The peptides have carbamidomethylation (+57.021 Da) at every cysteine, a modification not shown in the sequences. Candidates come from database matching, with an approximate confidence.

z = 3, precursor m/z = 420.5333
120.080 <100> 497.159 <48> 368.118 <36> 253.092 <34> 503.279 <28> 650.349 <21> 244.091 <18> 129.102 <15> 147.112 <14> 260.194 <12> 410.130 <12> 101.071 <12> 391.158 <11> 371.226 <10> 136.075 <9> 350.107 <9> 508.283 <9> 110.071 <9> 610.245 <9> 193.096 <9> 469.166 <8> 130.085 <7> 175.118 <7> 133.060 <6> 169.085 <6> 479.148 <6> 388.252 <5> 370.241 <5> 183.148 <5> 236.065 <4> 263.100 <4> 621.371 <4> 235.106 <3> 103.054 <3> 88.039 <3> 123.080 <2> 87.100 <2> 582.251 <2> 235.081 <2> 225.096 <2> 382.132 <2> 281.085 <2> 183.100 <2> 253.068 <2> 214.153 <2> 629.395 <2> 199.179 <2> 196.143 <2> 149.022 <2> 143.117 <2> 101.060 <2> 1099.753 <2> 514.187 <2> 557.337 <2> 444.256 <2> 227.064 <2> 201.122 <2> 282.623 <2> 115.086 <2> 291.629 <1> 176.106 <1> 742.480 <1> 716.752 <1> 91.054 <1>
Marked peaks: {"y1": 147.112, "y2": 260.194, "y3": 388.252, "y4": 503.279, "y5": 650.349, "b2": 253.092, "b3": 368.118, "b4": 497.159, "b5": 610.245, "y1-H2O": 129.102, "y1-NH3": 130.085, "y3-H2O": 370.241, "y3-NH3": 371.226, "b2-H2O": 235.081, "b3-H2O": 350.107, "b4-H2O": 479.148, "a1": 88.039, "a2": 225.096, "a4": 469.166, "a5": 582.251, "int. FD-CO": 235.106, "int. DQ": 244.091, "int. FD": 263.100, "int. HDE": 382.132, "int. FDQ": 391.158, "immonium Q": 101.071, "immonium H": 110.071, "immonium F": 120.080}
Peptide candidates:
#1 DHDEIFDQLK: 0.99
Modifications: none | Chemical formula: C55H82N14O20 | Monoisotopic mass: 1258.5830 Da | Mass error: -3.9 ppm | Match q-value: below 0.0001 | Taxon: Mytilus edulis | Order not fixed by the main ion series: D1-H2

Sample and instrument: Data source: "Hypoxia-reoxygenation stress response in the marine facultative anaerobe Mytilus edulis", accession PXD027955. Species: Mytilus edulis. Sample details: material: digestive gland mitochondria; extract: phosphoprotein enrichment; treatment: normoxic control. Digested with trypsin. The data come from Q Exactive.